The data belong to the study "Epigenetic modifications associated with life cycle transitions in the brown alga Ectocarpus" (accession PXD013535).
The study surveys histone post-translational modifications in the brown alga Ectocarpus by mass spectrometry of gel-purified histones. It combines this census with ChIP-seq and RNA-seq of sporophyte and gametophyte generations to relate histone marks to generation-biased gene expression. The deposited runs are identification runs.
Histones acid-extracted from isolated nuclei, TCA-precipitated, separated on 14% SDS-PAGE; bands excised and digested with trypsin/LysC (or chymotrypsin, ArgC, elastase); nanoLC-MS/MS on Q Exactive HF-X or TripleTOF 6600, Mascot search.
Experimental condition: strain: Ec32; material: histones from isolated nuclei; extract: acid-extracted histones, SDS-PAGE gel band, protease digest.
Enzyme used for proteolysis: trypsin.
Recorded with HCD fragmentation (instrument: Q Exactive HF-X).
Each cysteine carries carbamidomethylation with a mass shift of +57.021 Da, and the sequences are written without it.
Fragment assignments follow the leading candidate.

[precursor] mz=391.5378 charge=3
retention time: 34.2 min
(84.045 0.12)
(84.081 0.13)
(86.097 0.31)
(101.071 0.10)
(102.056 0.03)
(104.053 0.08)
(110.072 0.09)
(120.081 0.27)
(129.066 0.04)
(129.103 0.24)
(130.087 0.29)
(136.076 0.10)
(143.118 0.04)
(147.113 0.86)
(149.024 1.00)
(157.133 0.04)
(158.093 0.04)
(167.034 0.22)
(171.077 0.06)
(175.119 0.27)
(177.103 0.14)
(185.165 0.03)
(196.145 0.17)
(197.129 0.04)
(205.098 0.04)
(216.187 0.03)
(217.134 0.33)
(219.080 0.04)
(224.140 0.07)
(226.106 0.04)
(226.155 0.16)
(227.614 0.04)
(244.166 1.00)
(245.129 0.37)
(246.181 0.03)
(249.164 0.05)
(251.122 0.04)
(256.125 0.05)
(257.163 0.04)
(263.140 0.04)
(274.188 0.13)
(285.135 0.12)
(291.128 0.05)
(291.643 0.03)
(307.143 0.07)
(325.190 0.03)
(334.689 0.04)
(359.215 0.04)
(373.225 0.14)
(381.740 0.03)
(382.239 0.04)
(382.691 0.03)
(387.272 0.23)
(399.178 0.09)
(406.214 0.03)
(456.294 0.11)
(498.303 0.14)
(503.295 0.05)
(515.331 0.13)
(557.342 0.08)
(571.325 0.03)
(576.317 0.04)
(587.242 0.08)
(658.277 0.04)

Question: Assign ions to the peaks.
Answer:
mz,ion
84.045,immonium Q-NH3
86.097,immonium L/I
101.071,immonium Q
104.053,immonium M
110.072,immonium H
120.081,immonium F
158.093,y1-NH3
175.119,y1
257.163,y2-NH3
274.188,y2
285.135,b2
387.272,y3
399.178,b3
498.303,y4-NH3
515.331,y4
587.242,b5
658.277,b6

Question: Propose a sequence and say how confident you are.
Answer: FHNMGAQLVR (firm, 99%)

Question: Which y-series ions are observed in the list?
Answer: y1, y2, y3 and y4.

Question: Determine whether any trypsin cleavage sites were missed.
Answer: No missed cleavages.

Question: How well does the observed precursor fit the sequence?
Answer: The theoretical value, m/z 391.5380, yields a relative error of -0.4 ppm.